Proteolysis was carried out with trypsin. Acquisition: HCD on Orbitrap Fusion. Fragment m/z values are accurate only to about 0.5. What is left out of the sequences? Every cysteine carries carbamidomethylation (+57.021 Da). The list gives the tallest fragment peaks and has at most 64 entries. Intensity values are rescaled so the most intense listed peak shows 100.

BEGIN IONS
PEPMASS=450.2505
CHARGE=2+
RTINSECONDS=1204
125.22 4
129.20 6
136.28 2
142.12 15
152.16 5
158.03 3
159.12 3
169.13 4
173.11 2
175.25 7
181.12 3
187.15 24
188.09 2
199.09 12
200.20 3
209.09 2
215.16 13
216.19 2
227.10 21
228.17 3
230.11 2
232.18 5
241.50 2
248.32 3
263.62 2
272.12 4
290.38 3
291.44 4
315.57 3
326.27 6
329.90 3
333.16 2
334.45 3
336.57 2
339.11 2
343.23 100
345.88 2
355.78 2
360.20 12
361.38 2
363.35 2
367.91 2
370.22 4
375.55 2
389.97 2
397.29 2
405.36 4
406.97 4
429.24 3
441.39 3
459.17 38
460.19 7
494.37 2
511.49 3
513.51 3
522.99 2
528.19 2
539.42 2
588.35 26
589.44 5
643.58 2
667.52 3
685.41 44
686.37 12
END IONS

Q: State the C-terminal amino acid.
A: Arginine, symbol R.

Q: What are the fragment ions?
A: 175.25 is y1, 232.18 is y2, 360.20 is y3, 459.17 is y4, 588.35 is y5, 685.41 is y6, 215.16 is b2, 187.15 is a2, 343.23 is y6^2+ or y3-NH3, 361.38 is y3 isotope, 460.19 is y4 isotope, 589.44 is y5 isotope, 686.37 is y6 isotope

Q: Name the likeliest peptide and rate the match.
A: LTPEVQGR (confidence 99%)

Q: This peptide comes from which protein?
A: Tetratricopeptide repeat protein (KEC54_15415, A0AAX3W939), residues 193 to 200; the same sequence is also encoded elsewhere (other genes: 3).

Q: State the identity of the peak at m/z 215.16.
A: The peak at m/z 215.16 is the ion b2, which here means the first 2 residues (LT), charge 1+.

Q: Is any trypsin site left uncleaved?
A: None.

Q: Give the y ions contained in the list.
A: y1, y2, y3, y4, y5 and y6.